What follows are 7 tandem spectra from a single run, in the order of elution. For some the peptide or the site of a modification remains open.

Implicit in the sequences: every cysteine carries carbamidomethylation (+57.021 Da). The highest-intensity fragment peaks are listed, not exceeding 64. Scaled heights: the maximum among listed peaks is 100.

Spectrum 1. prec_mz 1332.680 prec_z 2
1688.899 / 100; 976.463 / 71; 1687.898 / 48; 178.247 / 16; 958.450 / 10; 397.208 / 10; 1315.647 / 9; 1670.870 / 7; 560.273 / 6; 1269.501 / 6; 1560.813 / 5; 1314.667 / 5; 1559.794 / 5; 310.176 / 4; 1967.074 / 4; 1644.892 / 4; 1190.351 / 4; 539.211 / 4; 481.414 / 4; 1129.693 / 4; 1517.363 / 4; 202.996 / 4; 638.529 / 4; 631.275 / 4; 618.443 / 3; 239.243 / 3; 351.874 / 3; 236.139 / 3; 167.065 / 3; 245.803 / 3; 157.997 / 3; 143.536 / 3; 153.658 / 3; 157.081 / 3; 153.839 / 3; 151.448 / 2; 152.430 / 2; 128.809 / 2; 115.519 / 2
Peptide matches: unidentified

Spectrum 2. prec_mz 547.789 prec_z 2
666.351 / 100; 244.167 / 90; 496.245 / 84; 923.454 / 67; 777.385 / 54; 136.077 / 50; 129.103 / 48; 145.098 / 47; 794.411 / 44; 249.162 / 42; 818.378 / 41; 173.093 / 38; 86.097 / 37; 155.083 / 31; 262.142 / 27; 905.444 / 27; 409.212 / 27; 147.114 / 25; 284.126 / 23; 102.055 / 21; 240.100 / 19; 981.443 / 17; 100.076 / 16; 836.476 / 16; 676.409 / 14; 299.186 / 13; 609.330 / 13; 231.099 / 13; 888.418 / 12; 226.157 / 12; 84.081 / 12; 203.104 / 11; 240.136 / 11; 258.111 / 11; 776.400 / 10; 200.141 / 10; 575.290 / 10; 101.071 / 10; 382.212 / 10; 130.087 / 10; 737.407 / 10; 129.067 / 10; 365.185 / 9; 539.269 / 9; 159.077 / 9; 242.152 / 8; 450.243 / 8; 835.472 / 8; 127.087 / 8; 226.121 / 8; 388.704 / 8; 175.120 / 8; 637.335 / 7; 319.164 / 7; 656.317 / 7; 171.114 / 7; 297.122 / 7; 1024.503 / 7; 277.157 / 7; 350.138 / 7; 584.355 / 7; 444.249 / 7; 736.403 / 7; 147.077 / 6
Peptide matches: unassigned

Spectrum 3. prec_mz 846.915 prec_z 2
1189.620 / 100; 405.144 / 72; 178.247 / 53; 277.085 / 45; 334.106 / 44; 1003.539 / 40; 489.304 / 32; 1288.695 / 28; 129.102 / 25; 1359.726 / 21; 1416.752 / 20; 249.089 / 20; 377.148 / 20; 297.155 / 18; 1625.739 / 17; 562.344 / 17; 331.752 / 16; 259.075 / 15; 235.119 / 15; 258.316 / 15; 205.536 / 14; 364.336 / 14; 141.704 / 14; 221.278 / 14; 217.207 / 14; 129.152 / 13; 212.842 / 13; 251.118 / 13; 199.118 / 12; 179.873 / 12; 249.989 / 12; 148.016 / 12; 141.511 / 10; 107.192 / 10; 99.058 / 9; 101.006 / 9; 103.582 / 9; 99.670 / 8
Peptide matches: none found

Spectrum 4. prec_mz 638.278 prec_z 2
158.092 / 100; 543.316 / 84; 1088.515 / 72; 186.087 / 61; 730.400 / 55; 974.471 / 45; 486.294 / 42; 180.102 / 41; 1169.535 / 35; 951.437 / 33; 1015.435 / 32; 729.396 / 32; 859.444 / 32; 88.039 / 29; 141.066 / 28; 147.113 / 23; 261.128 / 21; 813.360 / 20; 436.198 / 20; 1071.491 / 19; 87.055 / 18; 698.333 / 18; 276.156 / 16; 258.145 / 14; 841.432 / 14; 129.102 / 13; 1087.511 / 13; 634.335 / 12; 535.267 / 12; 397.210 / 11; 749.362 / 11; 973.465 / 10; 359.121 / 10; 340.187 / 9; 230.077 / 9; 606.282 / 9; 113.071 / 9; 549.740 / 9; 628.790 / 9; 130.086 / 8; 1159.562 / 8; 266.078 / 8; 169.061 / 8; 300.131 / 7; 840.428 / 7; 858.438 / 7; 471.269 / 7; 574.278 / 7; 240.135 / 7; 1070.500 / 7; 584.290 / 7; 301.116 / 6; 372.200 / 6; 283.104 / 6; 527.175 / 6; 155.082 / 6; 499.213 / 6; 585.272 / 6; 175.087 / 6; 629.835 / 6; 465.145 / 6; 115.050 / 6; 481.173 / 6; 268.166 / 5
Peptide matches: no peptide assigned
Seems to contain ions of: NANDEWGPLEK (2+), giving y1 (147.113) | b2 (186.087) | y2 (276.156) | b3 (300.131) | y4 (486.294) | y5 (543.316) | y6 (729.396) | y7 (858.438) | y8 (973.465) | y9 (1087.511)

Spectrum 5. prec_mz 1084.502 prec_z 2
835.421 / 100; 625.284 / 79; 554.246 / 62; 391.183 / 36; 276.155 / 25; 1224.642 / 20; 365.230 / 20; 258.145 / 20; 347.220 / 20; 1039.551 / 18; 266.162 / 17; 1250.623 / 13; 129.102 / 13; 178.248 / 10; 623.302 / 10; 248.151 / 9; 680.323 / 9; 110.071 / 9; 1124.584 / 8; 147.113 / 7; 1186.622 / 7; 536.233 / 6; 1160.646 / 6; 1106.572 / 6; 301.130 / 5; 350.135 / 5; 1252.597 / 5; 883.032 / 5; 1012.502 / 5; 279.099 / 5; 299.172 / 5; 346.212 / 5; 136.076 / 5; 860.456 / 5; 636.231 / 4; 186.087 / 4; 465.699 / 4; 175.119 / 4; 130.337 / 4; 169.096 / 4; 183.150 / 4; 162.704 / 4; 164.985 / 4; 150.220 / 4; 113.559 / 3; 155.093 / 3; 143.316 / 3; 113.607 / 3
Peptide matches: none found

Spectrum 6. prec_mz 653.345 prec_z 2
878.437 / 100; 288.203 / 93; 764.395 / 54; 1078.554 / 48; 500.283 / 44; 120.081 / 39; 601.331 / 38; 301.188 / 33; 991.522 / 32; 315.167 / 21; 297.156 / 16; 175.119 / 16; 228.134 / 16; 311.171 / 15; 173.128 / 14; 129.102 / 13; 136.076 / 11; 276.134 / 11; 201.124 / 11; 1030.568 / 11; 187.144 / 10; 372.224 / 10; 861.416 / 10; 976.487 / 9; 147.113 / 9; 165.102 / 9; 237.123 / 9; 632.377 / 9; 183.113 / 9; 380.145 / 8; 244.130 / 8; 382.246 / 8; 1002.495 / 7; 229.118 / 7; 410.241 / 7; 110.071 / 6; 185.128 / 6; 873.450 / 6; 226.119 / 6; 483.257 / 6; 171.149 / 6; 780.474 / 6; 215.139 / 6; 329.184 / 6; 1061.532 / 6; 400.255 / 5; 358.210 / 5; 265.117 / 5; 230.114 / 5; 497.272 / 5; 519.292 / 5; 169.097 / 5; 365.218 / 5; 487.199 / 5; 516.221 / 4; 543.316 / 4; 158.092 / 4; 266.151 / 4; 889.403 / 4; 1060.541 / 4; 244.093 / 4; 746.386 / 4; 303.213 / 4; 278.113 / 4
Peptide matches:
1) NISLDFDAVVGR, probability 0.80
Assigned peaks:
878.437 / 100 y8; 288.203 / 93 n/a; 764.395 / 54 n/a; 1078.554 / 48 y10; 500.283 / 44 n/a; 120.081 / 39 imm(F); 601.331 / 38 n/a; 301.188 / 33 n/a; 991.522 / 32 y9; 315.167 / 21 b3; 297.156 / 16 b3-18; 175.119 / 16 y1; 228.134 / 16 b2; 311.171 / 15 n/a; 173.128 / 14 n/a; 129.102 / 13 n/a; 136.076 / 11 n/a; 276.134 / 11 n/a; 201.124 / 11 n/a; 1030.568 / 11 n/a; 187.144 / 10 n/a; 372.224 / 10 n/a; 861.416 / 10 y8-17; 976.487 / 9 n/a; 147.113 / 9 n/a; 165.102 / 9 n/a; 237.123 / 9 n/a; 632.377 / 9 n/a; 183.113 / 9 n/a; 380.145 / 8 n/a; 244.130 / 8 n/a; 382.246 / 8 n/a; 1002.495 / 7 n/a; 229.118 / 7 n/a; 410.241 / 7 b4-18; 110.071 / 6 n/a; 185.128 / 6 n/a; 873.450 / 6 n/a; 226.119 / 6 n/a; 483.257 / 6 n/a; 171.149 / 6 n/a; 780.474 / 6 n/a; 215.139 / 6 n/a; 329.184 / 6 n/a; 1061.532 / 6 y10-17; 400.255 / 5 n/a; 358.210 / 5 n/a; 265.117 / 5 n/a; 230.114 / 5 n/a; 497.272 / 5 n/a; 519.292 / 5 n/a; 169.097 / 5 n/a; 365.218 / 5 n/a; 487.199 / 5 n/a; 516.221 / 4 n/a; 543.316 / 4 n/a; 158.092 / 4 y1-17; 266.151 / 4 n/a; 889.403 / 4 n/a; 1060.541 / 4 y10-18; 244.093 / 4 n/a; 746.386 / 4 y7-17; 303.213 / 4 n/a; 278.113 / 4 n/a

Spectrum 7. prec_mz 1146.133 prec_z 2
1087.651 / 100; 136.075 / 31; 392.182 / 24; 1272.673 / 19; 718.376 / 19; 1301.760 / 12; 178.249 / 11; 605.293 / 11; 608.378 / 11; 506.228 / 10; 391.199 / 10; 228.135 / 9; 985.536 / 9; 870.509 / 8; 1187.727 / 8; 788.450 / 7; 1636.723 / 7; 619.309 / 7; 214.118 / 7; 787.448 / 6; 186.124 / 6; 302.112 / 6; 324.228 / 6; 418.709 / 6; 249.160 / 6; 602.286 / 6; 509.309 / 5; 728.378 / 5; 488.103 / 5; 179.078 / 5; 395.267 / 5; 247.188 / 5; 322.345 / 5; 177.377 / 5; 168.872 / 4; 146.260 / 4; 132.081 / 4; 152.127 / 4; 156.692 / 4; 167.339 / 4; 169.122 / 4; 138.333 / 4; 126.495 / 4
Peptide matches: no reliable match

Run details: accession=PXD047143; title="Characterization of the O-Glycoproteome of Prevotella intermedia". Biological source: Prevotella intermedia ATCC 25611 = DSM 20706. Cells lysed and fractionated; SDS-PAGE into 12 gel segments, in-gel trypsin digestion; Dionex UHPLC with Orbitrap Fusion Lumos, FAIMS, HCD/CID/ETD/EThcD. Sample conditions: strain: ATCC 25611. Digestion of the proteins employed trypsin. Analysis was carried out on Orbitrap Fusion Lumos.